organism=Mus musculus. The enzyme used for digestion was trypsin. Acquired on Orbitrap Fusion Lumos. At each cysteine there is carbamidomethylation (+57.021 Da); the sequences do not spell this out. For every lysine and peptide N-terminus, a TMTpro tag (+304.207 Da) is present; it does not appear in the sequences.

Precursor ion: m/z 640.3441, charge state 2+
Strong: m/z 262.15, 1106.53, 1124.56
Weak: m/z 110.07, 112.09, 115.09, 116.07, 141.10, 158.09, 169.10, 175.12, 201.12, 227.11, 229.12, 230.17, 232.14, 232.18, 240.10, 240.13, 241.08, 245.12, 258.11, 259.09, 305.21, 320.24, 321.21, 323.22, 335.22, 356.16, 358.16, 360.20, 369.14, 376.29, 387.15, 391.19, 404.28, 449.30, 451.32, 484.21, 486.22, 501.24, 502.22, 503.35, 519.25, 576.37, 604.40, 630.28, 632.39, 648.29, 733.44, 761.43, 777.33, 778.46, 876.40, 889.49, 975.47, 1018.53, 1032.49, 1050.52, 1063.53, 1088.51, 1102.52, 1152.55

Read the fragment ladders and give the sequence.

The neutral mass of the precursor (m/z 640.3441, 2+) is 1278.674 Da.

y ladder from the C-terminus, baseline water + proton = 19.018:
y1 175.12: +156.10 = R
y2 262.15: +87.03 = S
y3 391.19: +129.04 = E
y4 519.25: +128.06 = Q
y5 648.29: +129.04 = E
y6 777.33: +129.04 = E
y7 876.40: +99.07 = V
Subtract the last y ion from the whole peptide (MH+): 403.28 = V with the terminal +304.21

We read the b series from the N-terminus, starting from a proton (1.007):
b1 404.28: +403.27 = V with the terminal +304.21
b2 503.35: +99.07 = V
b3 632.39: +129.04 = E
b4 761.43: +129.04 = E
b5 889.49: +128.06 = Q
b6 1018.53: +129.04 = E
From the last b ion to the whole peptide (MH+ - H2O): 243.14 = a mass that would fit R + S

We match the spectrum to VVEEQESR, calculated mass 1278.674 Da.

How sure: 99%
Labelled peaks: {"y1": 175.12, "y2": 262.15, "y3": 391.19, "y4": 519.25, "y5": 648.29, "y6": 777.33, "y7": 876.40, "b1": 404.28, "b2": 503.35, "b3": 632.39, "b4": 761.43, "b5": 889.49, "b6": 1018.53, "y1-NH3": 158.09, "y2-NH3": 245.12, "y4-H2O": 501.24, "y4-NH3": 502.22, "y5-H2O": 630.28, "a1": 376.29, "a3": 604.40, "a4": 733.44, "internal VEE": 358.16, "internal EEQ-H2O": 369.14, "internal EEQ": 387.15, "internal VEEQ": 486.22, "R-NH3 immonium": 112.09, "intact tag": 305.21}